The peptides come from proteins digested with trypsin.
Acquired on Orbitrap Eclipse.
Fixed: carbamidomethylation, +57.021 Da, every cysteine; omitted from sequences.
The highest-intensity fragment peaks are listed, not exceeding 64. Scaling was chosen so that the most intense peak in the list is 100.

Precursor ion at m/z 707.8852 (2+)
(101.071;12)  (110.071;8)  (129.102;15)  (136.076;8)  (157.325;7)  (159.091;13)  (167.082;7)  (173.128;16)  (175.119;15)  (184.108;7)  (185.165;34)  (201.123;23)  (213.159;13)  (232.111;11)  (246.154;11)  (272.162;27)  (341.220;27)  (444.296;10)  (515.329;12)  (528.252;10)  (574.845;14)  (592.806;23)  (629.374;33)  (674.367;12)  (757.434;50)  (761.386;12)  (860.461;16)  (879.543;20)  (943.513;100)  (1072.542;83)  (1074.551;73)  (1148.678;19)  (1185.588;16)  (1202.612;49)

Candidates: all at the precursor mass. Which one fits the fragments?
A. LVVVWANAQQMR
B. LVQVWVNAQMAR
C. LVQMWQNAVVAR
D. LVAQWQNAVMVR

C.

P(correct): 0.99
Assignments:
* 101.071 = imm. Q
* 159.091 = imm. W
* 175.119 = y1+
* 185.165 = a2+
* 213.159 = b2+
* 246.154 = y2+
* 341.220 = b3+
* 444.296 = y4+
* 515.329 = y5+
* 629.374 = y6+
* 757.434 = y7+
* 943.513 = y8+
* 1074.551 = y9+
* 1185.588 = y10-NH3+
* 1202.612 = y10+